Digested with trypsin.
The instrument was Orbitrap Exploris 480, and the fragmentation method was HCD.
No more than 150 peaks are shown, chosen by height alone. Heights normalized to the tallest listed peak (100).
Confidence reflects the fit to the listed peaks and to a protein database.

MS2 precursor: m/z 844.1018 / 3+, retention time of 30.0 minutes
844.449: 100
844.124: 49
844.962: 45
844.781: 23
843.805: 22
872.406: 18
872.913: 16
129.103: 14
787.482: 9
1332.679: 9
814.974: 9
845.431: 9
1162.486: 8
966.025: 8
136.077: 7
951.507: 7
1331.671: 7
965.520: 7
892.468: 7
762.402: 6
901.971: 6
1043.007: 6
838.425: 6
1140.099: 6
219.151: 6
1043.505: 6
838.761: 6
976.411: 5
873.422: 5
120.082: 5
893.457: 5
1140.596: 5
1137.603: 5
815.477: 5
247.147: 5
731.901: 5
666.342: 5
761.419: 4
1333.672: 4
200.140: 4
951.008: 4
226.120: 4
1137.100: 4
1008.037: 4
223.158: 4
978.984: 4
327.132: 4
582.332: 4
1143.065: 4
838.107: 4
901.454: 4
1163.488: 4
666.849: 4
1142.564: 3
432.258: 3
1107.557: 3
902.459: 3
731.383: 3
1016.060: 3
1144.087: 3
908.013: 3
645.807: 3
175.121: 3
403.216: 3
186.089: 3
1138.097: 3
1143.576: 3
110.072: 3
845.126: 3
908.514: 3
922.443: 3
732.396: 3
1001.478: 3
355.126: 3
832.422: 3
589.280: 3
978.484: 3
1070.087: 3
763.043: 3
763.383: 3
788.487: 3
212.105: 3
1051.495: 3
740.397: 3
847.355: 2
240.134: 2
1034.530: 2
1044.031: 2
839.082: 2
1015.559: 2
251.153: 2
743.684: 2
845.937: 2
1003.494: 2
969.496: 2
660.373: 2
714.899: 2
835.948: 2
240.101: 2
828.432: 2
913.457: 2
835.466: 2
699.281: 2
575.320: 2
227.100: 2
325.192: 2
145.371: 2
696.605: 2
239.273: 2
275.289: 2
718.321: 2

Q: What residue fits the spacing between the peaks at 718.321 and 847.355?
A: gap=129.034; residue=glutamate (E); residue mass=129.043

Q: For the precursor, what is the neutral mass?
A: 2529.284 Da; that is (m/z − 1.00728) times 3.

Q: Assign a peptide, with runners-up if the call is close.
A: FVAKELVPQVEKWEEEGEMPR
ID confidence: very high, 99%
Competing matches: none

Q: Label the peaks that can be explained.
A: 175.12 y1 +R, 403.22 y3 +MP, 589.28 y5 +GE, 718.32 y6 +E, 847.36 y7 +E, 976.41 y8 +E, 1162.49 y9 +W, 645.81 y10(2+) +K, 872.41 y14(2+), 978.48 y16(2+) +LV, 1043.01 y17(2+) +E, 1142.56 y19(2+) +AK, 247.15 b2 +FV, 575.32 b5 +AKE, 787.48 b7 +LV, 969.50 y16-H2O(2+), 219.15 a2, 838.11 p-H2O(3+), 838.43 p-NH3(3+), 120.08 immonium F, 788.49 b7 M+1, 838.76 p-NH3(3+) M+1, 872.91 y14(2+) M+1, 873.42 y14(2+) M+2, 978.98 y16(2+) M+1, 1043.51 y17(2+) M+1, 1143.07 y19(2+) M+1, 1143.58 y19(2+) M+2, 1144.09 y19(2+) M+3, 1163.49 y9 M+1

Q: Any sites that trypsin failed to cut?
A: Missed cleavage count: 2; located after K4 and K12.

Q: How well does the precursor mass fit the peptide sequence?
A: Error +10.4 ppm vs. calculated m/z 844.0931.